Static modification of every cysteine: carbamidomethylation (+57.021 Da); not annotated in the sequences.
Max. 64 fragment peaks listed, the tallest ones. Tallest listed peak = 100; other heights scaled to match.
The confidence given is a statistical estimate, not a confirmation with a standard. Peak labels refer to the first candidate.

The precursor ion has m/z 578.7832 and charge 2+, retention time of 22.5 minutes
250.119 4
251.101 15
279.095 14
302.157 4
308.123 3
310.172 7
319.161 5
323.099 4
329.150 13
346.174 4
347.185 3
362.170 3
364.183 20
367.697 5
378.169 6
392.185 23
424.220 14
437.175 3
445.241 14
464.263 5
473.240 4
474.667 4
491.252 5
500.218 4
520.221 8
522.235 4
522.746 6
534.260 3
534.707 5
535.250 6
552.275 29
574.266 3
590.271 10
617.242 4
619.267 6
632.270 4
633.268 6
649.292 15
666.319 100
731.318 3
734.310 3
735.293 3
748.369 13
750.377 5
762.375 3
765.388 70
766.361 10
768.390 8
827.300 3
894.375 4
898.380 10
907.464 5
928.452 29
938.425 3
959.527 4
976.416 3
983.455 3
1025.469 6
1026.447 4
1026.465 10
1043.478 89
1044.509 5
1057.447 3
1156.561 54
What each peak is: [(310.172, "y2"), (424.220, "y3"), (552.275, "y4"), (666.319, "y5"), (765.388, "y6"), (928.452, "y7"), (1043.478, "y8"), (522.235, "y8²⁺"), (392.185, "b3"), (491.252, "b4"), (535.250, "y4-NH3"), (649.292, "y5-NH3"), (748.369, "y6-NH3"), (1026.447, "y8-NH3"), (473.240, "b4-H2O"), (364.183, "a3"), (1156.561, "prec"), (378.169, "int(N[+0.9840]YV)")]
First choice: LN[+0.9840]YVNQNYK
Match probability: 0.99
Next best: none found
Mods: deamidation on N2 | Precursor error: -3.6 ppm | Matched intensity: 66% | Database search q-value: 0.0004 | Species: Flavobacterium johnsoniae

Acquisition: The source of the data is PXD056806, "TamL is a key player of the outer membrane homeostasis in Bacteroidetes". The sample was obtained from Flavobacterium johnsoniae. enzyme=trypsin. Data acquired on timsTOF Pro.